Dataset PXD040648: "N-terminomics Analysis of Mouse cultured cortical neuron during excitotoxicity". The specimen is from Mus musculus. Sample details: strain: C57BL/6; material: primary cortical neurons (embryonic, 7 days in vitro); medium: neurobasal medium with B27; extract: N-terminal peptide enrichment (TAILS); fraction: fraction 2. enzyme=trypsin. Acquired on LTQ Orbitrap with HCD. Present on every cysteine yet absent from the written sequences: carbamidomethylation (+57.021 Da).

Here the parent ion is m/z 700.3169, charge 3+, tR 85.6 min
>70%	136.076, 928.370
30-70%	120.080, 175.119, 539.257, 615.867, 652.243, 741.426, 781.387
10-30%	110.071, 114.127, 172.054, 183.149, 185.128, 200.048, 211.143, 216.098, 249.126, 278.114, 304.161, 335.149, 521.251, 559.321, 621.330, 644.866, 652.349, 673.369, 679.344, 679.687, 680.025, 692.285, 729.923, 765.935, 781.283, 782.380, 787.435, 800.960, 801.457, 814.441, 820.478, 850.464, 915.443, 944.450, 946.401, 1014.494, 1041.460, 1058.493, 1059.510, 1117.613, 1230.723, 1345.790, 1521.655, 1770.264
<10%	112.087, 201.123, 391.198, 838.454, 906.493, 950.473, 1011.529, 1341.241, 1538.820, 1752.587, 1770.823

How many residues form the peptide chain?
17 residues in total.

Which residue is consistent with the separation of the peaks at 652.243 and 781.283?
The spacing of 129.040 matches glutamate (E), whose residue mass is 129.043.

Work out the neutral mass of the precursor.
The neutral mass is 2097.929 Da, from (m/z − 1.00728) × 3.

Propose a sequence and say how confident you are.
(+28.03)-THNSALEYNIFEGMECR [very likely]

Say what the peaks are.
y1 +R 175.12 | y2 +C 335.15 | y5 +GME 652.24 | y6 +E 781.28 | y7 +F 928.37 | y8 +I 1041.46 | b5 539.26 | b6 +L 652.35 | b7 +E 781.39 | b7^2 391.20 | b8 +Y 944.45 | b9 +N 1058.49 | b5-H2O 521.25 | int(AL) 185.13 | int(YN) 278.11 | imm. H 110.07 | imm. R-NH3 112.09 | imm. F 120.08 | imm. Y 136.08

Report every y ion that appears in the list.
y1, y2, y5, y6, y7 and y8.

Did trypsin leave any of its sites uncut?
Missed sites: 0.

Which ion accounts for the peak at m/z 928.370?
What appears at m/z 928.370 is y7, namely the last 7 residues (FEGMECR), charge 1+.

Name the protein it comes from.
Dihydropyrimidinase-related protein 2 (Dpysl2, O08553), residues 424 to 440.